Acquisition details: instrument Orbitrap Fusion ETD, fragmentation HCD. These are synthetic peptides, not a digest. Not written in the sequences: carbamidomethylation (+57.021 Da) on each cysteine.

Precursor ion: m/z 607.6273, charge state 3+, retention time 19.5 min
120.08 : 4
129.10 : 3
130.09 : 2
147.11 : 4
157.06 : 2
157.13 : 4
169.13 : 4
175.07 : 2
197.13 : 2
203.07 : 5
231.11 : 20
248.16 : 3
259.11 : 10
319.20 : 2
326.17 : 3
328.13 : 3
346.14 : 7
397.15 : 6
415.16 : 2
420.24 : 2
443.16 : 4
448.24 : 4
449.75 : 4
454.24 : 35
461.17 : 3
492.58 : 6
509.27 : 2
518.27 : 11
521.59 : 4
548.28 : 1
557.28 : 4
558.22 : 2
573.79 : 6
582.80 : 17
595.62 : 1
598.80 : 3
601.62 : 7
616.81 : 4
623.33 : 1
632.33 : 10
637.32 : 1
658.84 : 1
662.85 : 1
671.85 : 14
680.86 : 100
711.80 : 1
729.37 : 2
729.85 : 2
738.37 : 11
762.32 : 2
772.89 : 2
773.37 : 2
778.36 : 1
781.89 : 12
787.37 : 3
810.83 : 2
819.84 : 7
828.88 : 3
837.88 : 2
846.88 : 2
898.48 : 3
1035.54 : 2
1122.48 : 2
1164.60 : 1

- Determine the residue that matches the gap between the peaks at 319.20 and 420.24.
  The gap amounts to 101.04; the matching residue is threonine (T) at residue mass 101.05.

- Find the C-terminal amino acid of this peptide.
  Residue: lysine (K).

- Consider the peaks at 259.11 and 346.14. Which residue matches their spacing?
  Subtraction gives 87.03, which matches the residue mass of serine (S) (87.03).

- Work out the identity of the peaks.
  120.08: Imm-F
129.10: y1-H2O
130.09: y1-NH3
147.11: y1
169.13: int(PV-CO)
175.07: int(SD-CO)
197.13: int(PV)
203.07: int(SD)
231.11: a2
248.16: y2
259.11: b2
319.20: y3
326.17: int(PVE)
328.13: b3-H2O
346.14: b3
420.24: y4
443.16: b4-H2O
449.75: y8 2+
461.17: b4
492.58: y13 3+
509.27: y9-H2O 2+
518.27: y9 2+
521.59: y14 3+
558.22: b5
573.79: y10-H2O 2+
582.80: y10 2+
601.62: parent-H2O 3+
623.33: y11-H2O 2+
632.33: y11 2+
671.85: y12-H2O 2+
680.86: y12 2+
729.37: y13-H2O 2+
738.37: y13 2+
772.89: y14-H2O 2+
773.37: y14-NH3 2+
781.89: y14 2+
787.37: b14 2+
828.88: b15-H2O 2+
837.88: b15 2+
898.48: y8
1035.54: y9

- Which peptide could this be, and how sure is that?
  (-17.03)-QFSDPVEHGQRHTATK
Assignment confidence: 99%
Alternatives: n/a